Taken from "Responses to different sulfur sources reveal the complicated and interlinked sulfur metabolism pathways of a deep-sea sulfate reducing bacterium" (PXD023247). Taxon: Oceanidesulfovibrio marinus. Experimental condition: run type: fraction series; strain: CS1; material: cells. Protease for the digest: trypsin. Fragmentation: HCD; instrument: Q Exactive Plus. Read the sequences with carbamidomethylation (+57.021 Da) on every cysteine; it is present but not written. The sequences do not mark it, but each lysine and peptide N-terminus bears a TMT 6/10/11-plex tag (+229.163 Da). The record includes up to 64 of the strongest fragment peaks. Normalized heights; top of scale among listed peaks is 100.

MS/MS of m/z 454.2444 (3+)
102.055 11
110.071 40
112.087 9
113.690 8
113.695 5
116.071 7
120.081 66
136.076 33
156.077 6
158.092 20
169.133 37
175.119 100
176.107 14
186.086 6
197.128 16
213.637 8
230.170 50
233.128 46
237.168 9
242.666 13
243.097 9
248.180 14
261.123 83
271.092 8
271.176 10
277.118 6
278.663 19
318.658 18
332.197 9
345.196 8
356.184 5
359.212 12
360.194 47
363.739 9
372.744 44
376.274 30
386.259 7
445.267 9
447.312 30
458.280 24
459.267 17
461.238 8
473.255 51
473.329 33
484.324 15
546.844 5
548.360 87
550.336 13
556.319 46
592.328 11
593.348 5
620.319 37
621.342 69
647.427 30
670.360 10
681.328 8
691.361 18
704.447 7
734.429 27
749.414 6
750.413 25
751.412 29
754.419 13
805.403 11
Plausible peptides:
* DQFANPVGQR (prob. 99%)
PTMs: only the fixed ones
Chemical formula: C56[13C]4H94N17[15N]O18
Cleavages seen: 8 of 9
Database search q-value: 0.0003
Precursor neutral mass: 1359.711 Da
Residues the ladder does not order: G8-Q9
Assigned peaks:
- 112.087: imm(R-NH3)
- 120.081: imm(F)
- 158.092: y(1)-NH3
- 175.119: y(1)
- 230.170: intact tag
- 278.663: y(5)++
- 345.196: b(1)
- 360.194: y(3)
- 459.267: y(4)
- 473.255: b(2)
- 556.319: y(5)
- 592.328: a(3)
- 620.319: b(3)
- 670.360: y(6)
- 691.361: b(4)
- 805.403: b(5)